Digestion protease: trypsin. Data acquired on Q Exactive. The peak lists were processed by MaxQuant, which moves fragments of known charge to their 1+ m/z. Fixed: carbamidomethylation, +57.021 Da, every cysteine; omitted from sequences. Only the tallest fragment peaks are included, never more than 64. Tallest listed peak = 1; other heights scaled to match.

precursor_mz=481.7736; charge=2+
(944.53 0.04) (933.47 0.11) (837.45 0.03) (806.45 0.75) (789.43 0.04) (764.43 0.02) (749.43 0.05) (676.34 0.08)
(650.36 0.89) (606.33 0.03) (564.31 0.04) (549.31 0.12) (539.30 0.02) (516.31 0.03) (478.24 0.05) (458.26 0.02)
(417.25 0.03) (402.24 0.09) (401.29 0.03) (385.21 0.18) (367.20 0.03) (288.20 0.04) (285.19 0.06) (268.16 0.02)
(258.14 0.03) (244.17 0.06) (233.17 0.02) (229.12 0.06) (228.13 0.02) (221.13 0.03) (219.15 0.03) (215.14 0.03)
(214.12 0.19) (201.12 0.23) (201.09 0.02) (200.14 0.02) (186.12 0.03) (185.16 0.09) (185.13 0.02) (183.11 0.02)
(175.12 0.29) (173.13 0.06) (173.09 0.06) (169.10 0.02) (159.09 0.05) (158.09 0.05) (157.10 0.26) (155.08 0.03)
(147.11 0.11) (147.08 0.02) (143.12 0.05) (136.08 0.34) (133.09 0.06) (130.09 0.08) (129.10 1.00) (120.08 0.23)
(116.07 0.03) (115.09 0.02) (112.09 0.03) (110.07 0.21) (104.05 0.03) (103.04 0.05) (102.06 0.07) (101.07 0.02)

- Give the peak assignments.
  175.12	y(1) +R
288.20	y(2) +L
402.24	y(3) +N
549.31	y(4) +F
650.36	y(5) +T
749.43	y(6) +V
806.45	y(7) +G
157.10	b(2) +GV
214.12	b(3) +G
158.09	y(1)-NH3
789.43	y(7)-NH3
129.10	a(2)
186.12	a(3)
173.13	internal-VT-CO
183.11	internal-VT-H2O
200.14	internal-NL-CO
201.12	internal-VT
228.13	internal-NL
258.14	internal-GVT
112.09	Imm-R-NH3
120.08	Imm-F

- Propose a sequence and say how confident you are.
  GVGVTFNLR
How sure: firm, 99%

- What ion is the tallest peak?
  That peak, m/z 129.10, is a(2): the first 2 residues (GV), charge 1+, minus CO.

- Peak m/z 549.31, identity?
  You are looking at y(4) at m/z 549.31, which corresponds to the last 4 residues (FNLR), charge 1+.